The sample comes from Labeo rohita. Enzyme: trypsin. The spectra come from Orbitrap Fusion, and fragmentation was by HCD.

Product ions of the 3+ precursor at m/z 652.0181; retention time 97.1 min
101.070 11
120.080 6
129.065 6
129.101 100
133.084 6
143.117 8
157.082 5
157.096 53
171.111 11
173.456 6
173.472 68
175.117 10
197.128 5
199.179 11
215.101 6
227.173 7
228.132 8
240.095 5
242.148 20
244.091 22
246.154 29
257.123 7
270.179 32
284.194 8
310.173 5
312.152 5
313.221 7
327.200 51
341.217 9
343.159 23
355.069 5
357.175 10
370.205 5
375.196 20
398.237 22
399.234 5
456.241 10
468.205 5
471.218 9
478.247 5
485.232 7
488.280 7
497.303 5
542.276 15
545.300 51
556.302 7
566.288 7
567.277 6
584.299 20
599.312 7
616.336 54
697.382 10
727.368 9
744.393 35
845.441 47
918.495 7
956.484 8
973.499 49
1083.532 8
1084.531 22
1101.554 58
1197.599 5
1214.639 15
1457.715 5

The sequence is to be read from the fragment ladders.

A precursor at m/z 652.0181 with charge 3+ means a neutral mass of 1953.032 Da.

For the y series, read from the C-terminus and start from water plus a proton (19.018):
y1 175.117: +156.099 = R
y2 246.154: +71.037 = A
y3 375.196: +129.042 = E
y4 488.280: +113.084 = L/I
y5 545.300: +57.020 = G
y6 616.336: +71.036 = A
y7 744.393: +128.057 = Q
y8 845.441: +101.048 = T
y9 973.499: +128.058 = Q
y10 1101.554: +128.055 = Q
y11 1214.639: +113.085 = L/I
y13 1457.715: +243.076 = a gap that fits D + Q, or E + N (order open)
From the last y ion to the intact peptide (MH+): 496.32 = an open gap

b series, read from the N-terminus, beginning at a proton (1.007):
b? 157.096: +156.089 = a gap that fits R, or G + V (order open)
b? 270.179: +113.083 = L/I
b? 327.200: +57.021 = G
b? 398.237: +71.037 = A
b? 497.303: +99.066 = V

Reading, N- to C-terminus: (156.089 Da)LGAV(243.076 Da)LQQTQAGLEAR (unresolved stretches are given as masses). Any L could be I.

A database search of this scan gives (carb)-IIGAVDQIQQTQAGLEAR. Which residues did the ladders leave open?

156.089 Da is (carb)-I, whose residues add up to 156.090.
243.076 Da is DQ, whose residues add up to 243.086.
Calculated mass 1953.028 Da; observed 1953.032 Da.

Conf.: 90%
What each peak is:
m/z 101.070: immonium Q
m/z 129.065: GA internal
m/z 129.101: a1
m/z 143.117: IG-CO internal
m/z 157.096: b1
m/z 171.111: IG internal
m/z 175.117: y1
m/z 215.101: VD internal
m/z 228.132: GAV internal
m/z 242.148: QI internal
m/z 244.091: DQ internal
m/z 246.154: y2
m/z 257.123: QQ internal
m/z 270.179: b2
m/z 327.200: b3
m/z 341.217: IGAV internal
m/z 343.159: VDQ internal
m/z 357.175: DQI internal
m/z 370.205: QIQ internal
m/z 375.196: y3
m/z 398.237: b4
m/z 456.241: VDQI internal
m/z 478.247: y9-H2O^2+
m/z 485.232: DQIQ internal
m/z 488.280: y4
m/z 497.303: b5
m/z 542.276: y10-H2O^2+
m/z 545.300: y5
m/z 599.312: y6-NH3
m/z 616.336: y6
m/z 727.368: y7-NH3
m/z 744.393: y7
m/z 845.441: y8
m/z 973.499: y9
m/z 1084.531: y10-NH3
m/z 1101.554: y10
m/z 1214.639: y11
m/z 1457.715: y13